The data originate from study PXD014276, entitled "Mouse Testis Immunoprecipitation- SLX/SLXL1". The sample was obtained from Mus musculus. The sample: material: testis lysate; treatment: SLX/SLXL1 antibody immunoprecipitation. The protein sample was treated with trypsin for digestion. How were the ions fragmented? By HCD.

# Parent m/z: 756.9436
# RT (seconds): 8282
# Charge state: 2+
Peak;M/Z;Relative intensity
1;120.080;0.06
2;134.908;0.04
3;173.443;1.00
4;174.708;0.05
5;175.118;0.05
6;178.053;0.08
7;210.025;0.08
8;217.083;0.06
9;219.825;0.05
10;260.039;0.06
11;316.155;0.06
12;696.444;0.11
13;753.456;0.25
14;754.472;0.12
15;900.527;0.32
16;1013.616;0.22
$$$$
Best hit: ALDTVLFGPPLLTR
Posterior probability: 90%
Formula: C71H117N17O19
Theoretical neutral mass: 1511.8712 Da
Precursor error: +1.0 ppm
Precursor neutral mass: 1511.873 Da
Ion assignments: [(175.12, "y1"), (696.44, "y6"), (753.46, "y7"), (900.53, "y8"), (1013.62, "y9"), (120.08, "immonium F")]